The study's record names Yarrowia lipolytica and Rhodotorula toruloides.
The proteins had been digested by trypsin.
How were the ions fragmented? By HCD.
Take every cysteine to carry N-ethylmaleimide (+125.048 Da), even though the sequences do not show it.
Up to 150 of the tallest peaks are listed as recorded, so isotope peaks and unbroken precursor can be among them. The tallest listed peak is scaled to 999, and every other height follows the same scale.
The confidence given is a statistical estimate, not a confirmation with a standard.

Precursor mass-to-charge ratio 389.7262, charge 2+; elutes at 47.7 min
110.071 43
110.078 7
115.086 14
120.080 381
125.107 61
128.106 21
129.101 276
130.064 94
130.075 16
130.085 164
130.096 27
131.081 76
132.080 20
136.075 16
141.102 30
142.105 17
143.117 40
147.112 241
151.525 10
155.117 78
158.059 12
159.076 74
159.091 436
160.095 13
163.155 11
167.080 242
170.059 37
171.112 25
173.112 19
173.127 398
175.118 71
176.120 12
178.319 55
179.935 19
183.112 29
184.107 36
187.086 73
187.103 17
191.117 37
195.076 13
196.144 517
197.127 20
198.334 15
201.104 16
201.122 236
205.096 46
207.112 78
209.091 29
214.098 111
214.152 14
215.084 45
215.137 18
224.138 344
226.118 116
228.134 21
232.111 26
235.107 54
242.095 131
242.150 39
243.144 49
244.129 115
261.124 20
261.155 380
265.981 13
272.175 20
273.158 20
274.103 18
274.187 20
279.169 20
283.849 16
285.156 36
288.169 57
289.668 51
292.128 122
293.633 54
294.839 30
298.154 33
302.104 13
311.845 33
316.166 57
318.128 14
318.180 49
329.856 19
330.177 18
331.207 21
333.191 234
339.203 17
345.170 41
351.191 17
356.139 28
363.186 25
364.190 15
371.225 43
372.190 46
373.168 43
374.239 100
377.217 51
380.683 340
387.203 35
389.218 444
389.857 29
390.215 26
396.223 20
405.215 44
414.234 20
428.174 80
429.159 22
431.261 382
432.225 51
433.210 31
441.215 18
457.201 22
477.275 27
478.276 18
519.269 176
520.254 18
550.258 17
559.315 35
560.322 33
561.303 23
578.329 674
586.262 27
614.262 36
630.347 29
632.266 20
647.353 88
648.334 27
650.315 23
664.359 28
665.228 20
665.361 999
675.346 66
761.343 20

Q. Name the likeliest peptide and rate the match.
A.
1. LSFGLNK (very high)

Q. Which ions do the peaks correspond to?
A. imm. F (120.080), y1-H2O (129.101), y1-NH3 (130.085), int. GL-CO (143.117), y1 (147.112), int. GL (171.112), a2 (173.127), b2-H2O (183.112), b2 (201.122), int. FG (205.096), int. SF-CO (207.112), int. LN (228.134), int. SF (235.107), y2-H2O (243.144), y2-NH3 (244.129), y2 (261.155), int. GLN (285.156), y5++ (289.668), int. SFG (292.128), int. FGL (318.180), b3-H2O (330.177), y3 (374.239), a4 (377.217), b4-H2O (387.203), b4 (405.215), y4-NH3 (414.234), y4 (431.261), int. FGLN (432.225), y5-NH3 (561.303), y5 (578.329), y6-H2O (647.353), y6-NH3 (648.334), y6 (665.361)

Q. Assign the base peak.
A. mz=665.361; ion=y6; description=the last 6 residues (SFGLNK), charge 1+

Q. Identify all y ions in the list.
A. y1, y2, y3, y4, y5 and y6.